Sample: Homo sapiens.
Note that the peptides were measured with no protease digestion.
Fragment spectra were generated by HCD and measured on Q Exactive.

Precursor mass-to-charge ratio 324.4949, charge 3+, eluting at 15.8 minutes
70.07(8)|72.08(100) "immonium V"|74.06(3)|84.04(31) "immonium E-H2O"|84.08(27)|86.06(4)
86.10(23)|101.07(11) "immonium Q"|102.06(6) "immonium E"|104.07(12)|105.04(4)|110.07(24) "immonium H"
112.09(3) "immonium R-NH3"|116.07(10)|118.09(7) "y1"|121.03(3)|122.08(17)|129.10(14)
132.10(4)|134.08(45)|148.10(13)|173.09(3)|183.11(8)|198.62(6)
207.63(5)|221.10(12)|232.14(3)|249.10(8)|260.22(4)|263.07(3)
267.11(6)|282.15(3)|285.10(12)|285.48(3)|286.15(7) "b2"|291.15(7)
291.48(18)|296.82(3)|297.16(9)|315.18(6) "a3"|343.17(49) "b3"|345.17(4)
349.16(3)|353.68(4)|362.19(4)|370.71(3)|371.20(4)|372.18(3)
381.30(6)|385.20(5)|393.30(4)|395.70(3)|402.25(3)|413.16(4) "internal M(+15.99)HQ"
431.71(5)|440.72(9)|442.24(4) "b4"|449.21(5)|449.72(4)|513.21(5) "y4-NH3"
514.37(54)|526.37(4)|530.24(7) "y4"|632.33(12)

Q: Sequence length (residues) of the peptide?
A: Residues: 8.

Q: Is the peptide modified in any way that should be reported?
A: Reportable modification: yes; oxidation on M5.

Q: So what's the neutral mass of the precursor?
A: 970.463 Da, calculated as (m/z − 1.00728) × 3.

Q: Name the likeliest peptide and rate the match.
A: REGVM(+15.99)HQV (fairly confident)

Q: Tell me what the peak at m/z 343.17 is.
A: The peak at m/z 343.17 comes from b3, that is, the first 3 residues (REG), charge 1+.